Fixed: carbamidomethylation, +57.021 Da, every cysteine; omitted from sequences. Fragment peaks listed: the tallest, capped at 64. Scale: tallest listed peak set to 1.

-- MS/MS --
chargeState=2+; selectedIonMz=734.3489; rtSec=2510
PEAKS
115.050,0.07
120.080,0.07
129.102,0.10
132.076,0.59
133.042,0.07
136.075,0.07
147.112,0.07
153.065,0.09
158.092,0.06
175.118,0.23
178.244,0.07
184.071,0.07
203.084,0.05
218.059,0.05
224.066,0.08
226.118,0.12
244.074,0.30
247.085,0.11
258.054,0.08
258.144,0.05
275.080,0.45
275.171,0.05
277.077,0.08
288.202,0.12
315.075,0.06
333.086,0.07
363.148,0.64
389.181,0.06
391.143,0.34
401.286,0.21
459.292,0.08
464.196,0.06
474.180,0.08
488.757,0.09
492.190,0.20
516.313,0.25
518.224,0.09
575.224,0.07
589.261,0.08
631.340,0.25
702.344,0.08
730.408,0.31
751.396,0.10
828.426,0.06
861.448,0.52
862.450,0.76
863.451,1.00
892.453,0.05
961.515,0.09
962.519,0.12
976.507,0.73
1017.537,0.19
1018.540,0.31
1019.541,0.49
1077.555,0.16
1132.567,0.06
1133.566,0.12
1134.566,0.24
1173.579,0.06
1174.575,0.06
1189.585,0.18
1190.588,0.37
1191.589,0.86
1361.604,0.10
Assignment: [Delta:H(2)C(2)]-CGFTPQYEALQK, probability 0.75
Ions assigned:
mz,ion
976.507,y_8
363.148,a_3
861.448,y_7-H2O
391.143,b_3
244.074,b_2
492.190,b_4
1077.555,y_9
751.396,y_6
129.102,y_1-H2O
518.224,int(PQYE)
488.757,y_8 2+
589.261,int(PQYEA)
474.180,b_4-H2O
459.292,y_4
702.344,int(PQYEAL)
133.042,imm(C(cam))
147.112,y_1
120.080,imm(F)
136.075,imm(Y)
464.196,a_4
389.181,int(PQY)
258.144,y_2-NH3
275.171,y_2

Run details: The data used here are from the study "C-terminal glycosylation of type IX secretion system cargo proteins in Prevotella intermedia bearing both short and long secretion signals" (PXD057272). Sample species: Prevotella intermedia ATCC 25611 = DSM 20706. Experimental condition: strain: ATCC 25611; medium: brain-heart infusion and tryptic soy broth with hemin, vitamin K and cysteine; time: 24 h growth. enzyme=trypsin. The measurements used Orbitrap Fusion Lumos as the mass spectrometer and HCD for fragmentation.